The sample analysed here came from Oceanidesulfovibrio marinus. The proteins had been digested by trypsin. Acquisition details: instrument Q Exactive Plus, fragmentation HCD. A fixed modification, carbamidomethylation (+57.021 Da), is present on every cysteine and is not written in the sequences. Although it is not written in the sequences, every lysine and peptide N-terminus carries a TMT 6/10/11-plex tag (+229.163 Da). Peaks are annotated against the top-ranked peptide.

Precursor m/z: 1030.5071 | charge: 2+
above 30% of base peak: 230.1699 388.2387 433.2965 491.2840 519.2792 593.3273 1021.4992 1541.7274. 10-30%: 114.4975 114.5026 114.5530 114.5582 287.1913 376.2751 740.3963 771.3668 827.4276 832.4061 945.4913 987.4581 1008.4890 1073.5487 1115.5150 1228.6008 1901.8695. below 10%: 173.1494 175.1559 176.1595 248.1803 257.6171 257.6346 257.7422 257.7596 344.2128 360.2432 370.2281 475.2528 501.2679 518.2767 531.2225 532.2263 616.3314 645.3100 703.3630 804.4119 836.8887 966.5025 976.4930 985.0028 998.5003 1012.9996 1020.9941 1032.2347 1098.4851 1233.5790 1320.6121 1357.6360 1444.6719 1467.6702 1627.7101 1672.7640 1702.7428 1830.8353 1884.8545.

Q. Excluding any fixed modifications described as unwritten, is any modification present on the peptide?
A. No, nothing to report.

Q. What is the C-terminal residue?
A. It is lysine (K).

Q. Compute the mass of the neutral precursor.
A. Subtract 1.00728 from the m/z and multiply the result by 2: 2059.000 Da.

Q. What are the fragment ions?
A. y1 +K at 376.2751; y2 +G at 433.2965; y3 +C at 593.3273; y4 +F at 740.3963; y5 +S at 827.4276; y6 +C at 987.4581; y7 +Q at 1115.5150; y8 +L at 1228.6008; y9 +E at 1357.6360; y10 +S at 1444.6719; y11 +P at 1541.7274; y11 2+ at 771.3668; y12 +M at 1672.7640; y12 2+ at 836.8887; b1 +G at 287.1913; b2 +T at 388.2387; b3 +M at 519.2792; b4 +P at 616.3314; b5 +S at 703.3630; b6 +E at 832.4061; b7 +L at 945.4913; b8 +Q at 1073.5487; b9 +C at 1233.5790; b10 +S at 1320.6121; b11 +F at 1467.6702; b12 +C at 1627.7101; y7-NH3 at 1098.4851; b2-H2O at 370.2281; b3-H2O at 501.2679; a2 at 360.2432; a3 at 491.2840; a6 at 804.4119; p-H2O 2+ at 1021.4992; internal ELQC at 531.2225; cleaved tag at 230.1699

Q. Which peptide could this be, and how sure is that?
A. GTMPSELQCSFCGK (almost certain)

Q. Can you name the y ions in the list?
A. y1, y2, y3, y4, y5, y6, y7, y8, y9, y10, y11 and y12.

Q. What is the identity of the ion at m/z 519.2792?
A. The identity of the m/z 519.2792 peak is b3: the first 3 residues (GTM), charge 1+.

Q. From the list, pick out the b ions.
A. b1, b2, b3, b4, b5, b6, b7, b8, b9, b10, b11 and b12.

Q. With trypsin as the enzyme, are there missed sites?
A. No.